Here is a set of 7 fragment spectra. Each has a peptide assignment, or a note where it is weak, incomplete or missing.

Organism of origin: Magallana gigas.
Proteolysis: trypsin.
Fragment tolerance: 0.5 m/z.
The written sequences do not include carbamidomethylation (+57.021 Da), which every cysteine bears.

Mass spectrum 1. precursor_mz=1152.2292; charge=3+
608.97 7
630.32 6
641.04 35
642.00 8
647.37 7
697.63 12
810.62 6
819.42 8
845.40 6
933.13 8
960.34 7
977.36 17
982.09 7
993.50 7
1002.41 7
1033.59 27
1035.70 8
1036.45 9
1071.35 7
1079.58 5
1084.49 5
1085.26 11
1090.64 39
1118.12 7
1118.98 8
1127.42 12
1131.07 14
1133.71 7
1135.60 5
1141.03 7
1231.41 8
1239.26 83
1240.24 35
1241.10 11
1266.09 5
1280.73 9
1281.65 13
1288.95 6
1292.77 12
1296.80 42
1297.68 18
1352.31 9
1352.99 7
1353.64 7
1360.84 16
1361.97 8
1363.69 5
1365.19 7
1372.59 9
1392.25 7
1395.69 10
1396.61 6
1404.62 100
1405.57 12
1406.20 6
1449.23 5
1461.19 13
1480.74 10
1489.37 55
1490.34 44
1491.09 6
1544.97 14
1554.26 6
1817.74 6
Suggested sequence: GQYQGLSQDPNSLSNLDQDLPNNM(+15.99)IHQVAIK isolated at M+1 (prob. 0.40); else GQYQGLSQDPNSLSNLDQDLPNN(+0.98)M(+15.99)IHQVAIK (prob. 0.15); else GQYQGLSQDPNSLSNLDQDLPN(+0.98)NM(+15.99)IHQVAIK (prob. 0.15)
Fragment matches (best match): y11 = 1280.73 | y11²⁺ = 641.04 | y12²⁺ = 697.63 | y14²⁺ = 819.42 | y16²⁺ = 933.13 | y18²⁺ = 1033.59 | y20²⁺ = 1133.71 | y22²⁺ = 1239.26 | y23²⁺ = 1296.80 | y24²⁺ = 1360.84 | y25²⁺ = 1404.62 | y26²⁺ = 1461.19 | y27²⁺ = 1489.37 | b6 = 647.37 | b9 = 977.36 | b17 = 1817.74 | b6-NH3 = 630.32 | b8-NH3 = 845.40 | b9-NH3 = 960.34

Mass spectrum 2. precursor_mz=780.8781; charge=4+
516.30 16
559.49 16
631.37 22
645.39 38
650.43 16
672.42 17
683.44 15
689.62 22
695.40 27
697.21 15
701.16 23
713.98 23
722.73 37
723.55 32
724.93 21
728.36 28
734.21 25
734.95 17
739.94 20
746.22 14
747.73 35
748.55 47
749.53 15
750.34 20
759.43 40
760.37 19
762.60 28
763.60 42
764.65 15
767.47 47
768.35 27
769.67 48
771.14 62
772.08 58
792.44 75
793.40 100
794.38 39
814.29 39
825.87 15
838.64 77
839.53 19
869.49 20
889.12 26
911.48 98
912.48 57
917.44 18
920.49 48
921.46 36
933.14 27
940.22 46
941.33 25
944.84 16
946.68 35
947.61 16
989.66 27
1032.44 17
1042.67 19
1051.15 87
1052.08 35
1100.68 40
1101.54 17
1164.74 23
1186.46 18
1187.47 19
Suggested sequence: LKEGAEGEPTSEDTPSKESQVQFEDLLR isolated at M+1 (prob. 0.80); else LKEGAEGEPTSEDTPSKESQVQ(+0.98)FEDLLR (prob. 0.05)
Fragment matches (best match): y4 = 516.30 | y5 = 645.39 | y6 = 792.44 | y7 = 920.49 | y14²⁺ = 838.64 | y15²⁺ = 889.12 | y16²⁺ = 946.68 | y20³⁺ = 769.67 | y25³⁺ = 917.44 | b9 = 911.48 | b13²⁺ = 672.42 | b14²⁺ = 722.73 | b20²⁺ = 1051.15 | b21²⁺ = 1100.68 | b22²⁺ = 1164.74 | b14-H2O²⁺ = 713.98 | b9 isotope = 912.48 | y7 isotope = 921.46

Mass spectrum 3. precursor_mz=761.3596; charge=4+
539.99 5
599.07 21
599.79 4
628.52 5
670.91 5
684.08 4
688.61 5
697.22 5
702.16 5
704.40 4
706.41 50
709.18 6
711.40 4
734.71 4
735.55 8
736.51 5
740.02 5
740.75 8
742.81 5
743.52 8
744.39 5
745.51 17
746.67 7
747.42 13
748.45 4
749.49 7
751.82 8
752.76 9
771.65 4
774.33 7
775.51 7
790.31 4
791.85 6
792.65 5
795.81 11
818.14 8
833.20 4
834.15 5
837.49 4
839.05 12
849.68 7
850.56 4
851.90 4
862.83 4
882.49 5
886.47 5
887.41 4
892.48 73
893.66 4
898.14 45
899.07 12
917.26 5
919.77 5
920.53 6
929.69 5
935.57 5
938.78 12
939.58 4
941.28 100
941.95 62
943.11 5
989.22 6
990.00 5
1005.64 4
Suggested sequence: GYM(+15.99)CELFDKSPDLFEDSLKDLVFEK isolated at M+1 (prob. 0.75)
Fragment matches: y12²⁺ = 735.55 | y15²⁺ = 898.14 | y15³⁺ = 599.07 | y16²⁺ = 941.95 | y20³⁺ = 795.81 | y21³⁺ = 839.05 | y22³⁺ = 892.48 | b7 = 917.26

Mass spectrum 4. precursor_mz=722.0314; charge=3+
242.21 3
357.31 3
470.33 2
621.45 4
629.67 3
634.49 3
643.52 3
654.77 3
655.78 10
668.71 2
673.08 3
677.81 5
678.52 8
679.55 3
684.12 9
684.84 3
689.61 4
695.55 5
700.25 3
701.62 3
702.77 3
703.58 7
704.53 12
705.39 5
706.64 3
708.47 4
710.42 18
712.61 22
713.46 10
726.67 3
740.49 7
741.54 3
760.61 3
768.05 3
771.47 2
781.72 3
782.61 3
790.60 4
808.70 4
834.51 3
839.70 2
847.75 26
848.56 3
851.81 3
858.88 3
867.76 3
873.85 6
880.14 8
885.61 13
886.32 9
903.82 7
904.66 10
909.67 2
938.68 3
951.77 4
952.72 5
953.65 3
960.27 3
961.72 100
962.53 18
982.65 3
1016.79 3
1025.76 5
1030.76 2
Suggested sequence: IQDIN(+0.98)QPIEEDKPPEEIR (prob. 0.50); else IQDINQPIEEDKPPEEIR isolated at M+1 (prob. 0.30); else IQDINQ(+0.98)PIEEDKPPEEIR (prob. 0.20)
Fragment matches (best match): y6 = 740.49 | y10²⁺ = 621.45 | y11²⁺ = 677.81 | y13²⁺ = 790.60 | y14²⁺ = 847.75 | y15²⁺ = 904.66 | y16²⁺ = 961.72 | b2 = 242.21 | b4 = 470.33 | b12²⁺ = 712.61 | y6 isotope = 741.54

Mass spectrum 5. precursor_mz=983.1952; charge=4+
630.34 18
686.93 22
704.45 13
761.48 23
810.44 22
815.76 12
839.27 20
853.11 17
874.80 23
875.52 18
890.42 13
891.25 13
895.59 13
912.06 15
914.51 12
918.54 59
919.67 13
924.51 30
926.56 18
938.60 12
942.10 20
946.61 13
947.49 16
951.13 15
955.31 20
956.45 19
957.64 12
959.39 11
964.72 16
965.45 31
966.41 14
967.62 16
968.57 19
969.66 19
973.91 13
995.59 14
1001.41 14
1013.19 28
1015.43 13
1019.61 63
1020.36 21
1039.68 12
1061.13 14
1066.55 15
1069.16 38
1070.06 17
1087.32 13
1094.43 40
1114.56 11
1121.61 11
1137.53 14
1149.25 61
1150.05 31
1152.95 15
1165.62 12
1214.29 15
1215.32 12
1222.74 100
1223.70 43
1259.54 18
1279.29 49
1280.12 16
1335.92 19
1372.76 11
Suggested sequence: WIHCFEDVTAIIFCVAMSEYDQVLHEDETTNR isolated at M+1 (prob. 0.90)
Formula: C172H254N44O56S3
Theoretical neutral mass: 3927.7542 Da
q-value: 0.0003
Fragment matches: y8 = 1001.41 | y9 = 1114.56 | y15²⁺ = 918.54 | y17²⁺ = 1019.61 | y18²⁺ = 1069.16 | y19²⁺ = 1149.25 | y20²⁺ = 1222.74 | y21²⁺ = 1279.29 | y22²⁺ = 1335.92 | b8 = 1087.32 | b10 = 1259.54 | b10²⁺ = 630.34 | b11 = 1372.76 | b11²⁺ = 686.93 | b15²⁺ = 946.61

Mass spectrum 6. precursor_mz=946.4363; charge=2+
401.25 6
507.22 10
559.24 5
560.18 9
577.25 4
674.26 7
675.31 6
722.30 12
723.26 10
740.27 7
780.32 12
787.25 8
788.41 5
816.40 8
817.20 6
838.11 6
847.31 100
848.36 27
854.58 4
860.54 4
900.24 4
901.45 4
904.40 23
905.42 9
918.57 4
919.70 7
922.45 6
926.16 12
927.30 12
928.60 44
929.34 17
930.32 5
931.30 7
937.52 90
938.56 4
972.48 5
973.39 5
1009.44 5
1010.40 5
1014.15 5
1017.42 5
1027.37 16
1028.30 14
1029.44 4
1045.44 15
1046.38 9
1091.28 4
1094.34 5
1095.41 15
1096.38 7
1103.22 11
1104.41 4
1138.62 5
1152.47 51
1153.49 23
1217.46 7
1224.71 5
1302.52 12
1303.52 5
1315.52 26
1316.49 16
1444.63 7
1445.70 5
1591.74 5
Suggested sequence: QATFEYGFTPNEGFAGR (prob. 0.90)
Formula: C86H118N22O27
Theoretical neutral mass: 1890.8537 Da
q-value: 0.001
Fragment matches: y5 = 507.22 | y8 = 847.31 | y10 = 1095.41 | y11 = 1152.47 | y12 = 1315.52 | y13 = 1444.63 | y14 = 1591.74 | b5 = 577.25 | b6 = 740.27 | b9 = 1045.44 | y9-NH3 = 931.30 | b5-H2O = 559.24 | b5-NH3 = 560.18 | b6-H2O = 722.30 | b7-NH3 = 780.32 | b8-NH3 = 927.30 | b9-H2O = 1027.37 | a9 = 1017.42 | precursor-H2O²⁺ = 937.52 | y8 isotope = 848.36 | b9 isotope = 1046.38 | y10 isotope = 1096.38 | y11 isotope = 1153.49 | y12 isotope = 1316.49 | y13 isotope = 1445.70

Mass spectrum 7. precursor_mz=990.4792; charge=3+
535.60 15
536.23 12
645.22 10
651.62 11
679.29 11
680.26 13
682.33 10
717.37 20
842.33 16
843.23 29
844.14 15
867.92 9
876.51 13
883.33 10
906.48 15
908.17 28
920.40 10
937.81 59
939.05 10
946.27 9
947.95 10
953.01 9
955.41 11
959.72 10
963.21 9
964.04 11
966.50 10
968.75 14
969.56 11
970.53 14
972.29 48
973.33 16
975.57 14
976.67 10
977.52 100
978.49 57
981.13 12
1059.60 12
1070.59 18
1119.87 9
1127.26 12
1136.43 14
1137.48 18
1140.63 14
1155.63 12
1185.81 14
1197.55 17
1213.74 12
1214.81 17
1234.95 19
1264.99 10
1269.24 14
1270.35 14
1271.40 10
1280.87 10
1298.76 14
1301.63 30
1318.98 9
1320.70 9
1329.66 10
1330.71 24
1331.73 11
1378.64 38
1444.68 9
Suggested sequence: unknown